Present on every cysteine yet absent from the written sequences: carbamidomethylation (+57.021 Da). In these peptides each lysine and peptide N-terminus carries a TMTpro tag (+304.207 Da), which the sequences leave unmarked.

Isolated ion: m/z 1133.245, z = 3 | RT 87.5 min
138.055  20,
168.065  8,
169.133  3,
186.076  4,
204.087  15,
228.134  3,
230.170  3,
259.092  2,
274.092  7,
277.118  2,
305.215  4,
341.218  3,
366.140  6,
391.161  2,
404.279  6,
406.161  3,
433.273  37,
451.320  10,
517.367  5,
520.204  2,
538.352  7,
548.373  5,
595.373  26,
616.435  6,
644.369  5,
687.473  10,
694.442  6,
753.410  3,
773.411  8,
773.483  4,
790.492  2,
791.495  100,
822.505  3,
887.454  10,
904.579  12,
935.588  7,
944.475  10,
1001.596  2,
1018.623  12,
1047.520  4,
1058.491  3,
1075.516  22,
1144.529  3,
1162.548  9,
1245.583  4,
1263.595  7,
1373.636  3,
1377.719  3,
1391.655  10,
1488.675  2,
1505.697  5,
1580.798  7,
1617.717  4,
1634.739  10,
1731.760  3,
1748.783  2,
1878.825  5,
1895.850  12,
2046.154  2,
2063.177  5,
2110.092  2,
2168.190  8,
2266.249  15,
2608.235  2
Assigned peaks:
* 451.320 = y1
* 538.352 = y2
* 595.373 = y3
* 694.442 = y4
* 791.495 = y5
* 904.579 = y6
* 1018.623 = y7
* 433.273 = b1
* 644.369 = b3
* 773.411 = b4
* 887.454 = b5
* 944.475 = b6
* 1075.516 = b7
* 1162.548 = b8
* 1263.595 = b9
* 1391.655 = b10
* 1505.697 = b11
* 1634.739 = b12
* 1748.783 = b13
* 1895.850 = b14
* 773.483 = y5-H2O
* 1001.596 = y7-NH3
* 1058.491 = b7-NH3
* 1144.529 = b8-H2O
* 1245.583 = b9-H2O
* 1373.636 = b10-H2O
* 1488.675 = b11-NH3
* 1617.717 = b12-NH3
* 1731.760 = b13-NH3
* 1878.825 = b14-NH3
* 1047.520 = a7
* 228.134 = int. IN
* 259.092 = int. EE
* 277.118 = int. FE
* 341.218 = int. IIN
* 391.161 = int. ENF
* 406.161 = int. FEE
* 520.204 = int. ENFE
* 305.215 = cleaved tag
Sequence: QPNENGMSTQNENFEEIINLPVGSK [99%]
Calculated mass: 3396.7117 Da
Intensity explained: 71%
Neutral mass: 3396.713 Da
Order not fixed by the main ion series: P2-N3, E15-I18

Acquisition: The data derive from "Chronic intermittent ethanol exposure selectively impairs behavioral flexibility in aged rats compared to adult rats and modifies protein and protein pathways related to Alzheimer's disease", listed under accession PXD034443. The specimen is from Rattus norvegicus. Sample conditions: material: hippocampus; time: young adult (8 weeks old at start); tmt mix: ethanol gavage and water gavage rats; fraction: 20. Protease: trypsin. The experiment used Q Exactive HF as its mass spectrometer.